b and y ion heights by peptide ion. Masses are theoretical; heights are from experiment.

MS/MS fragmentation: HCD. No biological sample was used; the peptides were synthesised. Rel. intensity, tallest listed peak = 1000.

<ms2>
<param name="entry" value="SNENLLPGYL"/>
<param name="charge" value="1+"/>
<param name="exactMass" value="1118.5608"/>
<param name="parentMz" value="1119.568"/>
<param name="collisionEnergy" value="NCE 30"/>
<Mz>202.082 295.165 331.125 445.168 449.239 558.252 562.324 671.336</Mz>
<y>70 210 120 160 1000 560 170 200</y>
<label>"b2" "y2" "b3" "b4" "y4" "b5" "y5" "b6"</label>
</ms2>

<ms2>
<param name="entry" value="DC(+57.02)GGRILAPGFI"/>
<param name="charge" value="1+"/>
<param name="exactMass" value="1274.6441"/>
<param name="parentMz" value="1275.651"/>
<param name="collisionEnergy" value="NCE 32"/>
<Mz>276.065 279.170 333.086 390.108 433.245 504.282 546.209 659.293 772.377 843.414 886.551 997.488 1000.594 1144.557 1160.625</Mz>
<y>50 40 20 30 290 100 210 70 90 210 20 20 60 40 1000</y>
<label>"b2" "y2" "b3" "b4" "y4" "y5" "b5" "b6" "b7" "b8" "y8" "b10" "y10" "b11" "y11"</label>
</ms2>

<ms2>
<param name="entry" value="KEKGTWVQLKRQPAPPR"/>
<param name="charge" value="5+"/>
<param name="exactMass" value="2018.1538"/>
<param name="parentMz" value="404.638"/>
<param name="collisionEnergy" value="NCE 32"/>
<Mz>175.119 185.116 269.161 272.172 365.698 369.224 386.240 411.241 415.232 430.598 440.262 443.261 452.270 475.288 492.625 531.830 537.314 545.314 595.859 645.394 665.373</Mz>
<y>380 60 20 310 10 1000 20 50 50 60 30 10 40 100 30 100 40 30 100 40 10</y>
<label>"y1" "y3^2" "y5^2" "y2" "b6^2" "y3" "b3" "y7^2" "b7^2" "y11^3" "y4" "b4" "b11^3" "y8^2" "y12^3" "y9^2" "y5" "y14^3" "y10^2" "y11^2" "y6"</label>
</ms2>

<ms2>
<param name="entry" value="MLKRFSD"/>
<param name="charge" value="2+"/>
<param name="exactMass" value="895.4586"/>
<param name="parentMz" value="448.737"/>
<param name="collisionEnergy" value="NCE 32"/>
<Mz>134.045 221.077 245.132 326.674 383.216 524.246 529.328 652.341 765.425</Mz>
<y>40 30 30 50 220 210 50 1000 690</y>
<label>"y1" "y2" "b2" "y5^2" "y6^2" "y4" "b4" "y5" "y6"</label>
</ms2>

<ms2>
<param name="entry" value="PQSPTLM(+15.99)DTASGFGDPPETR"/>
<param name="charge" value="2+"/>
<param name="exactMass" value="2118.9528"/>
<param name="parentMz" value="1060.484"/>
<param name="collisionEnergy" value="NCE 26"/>
<Mz>175.119 226.119 276.167 313.151 502.262 599.315 624.335 771.363 886.398 904.412 918.432 947.928 975.453 987.445 1058.482 1062.485 1133.522 1145.514 1234.570 1349.597 1496.632 1521.653 1807.817 1894.849</Mz>
<y>10 70 40 90 20 1000 20 40 40 80 10 70 40 10 10 40 30 10 50 50 30 320 30 20</y>
<label>"y1" "b2" "y2" "b3" "y4" "y5" "b6" "y7" "b8" "y17^2" "y8" "y18^2" "y9" "b9" "b10" "y10" "y11" "b11" "y12" "y13" "y14" "b15" "y17" "y18"</label>
</ms2>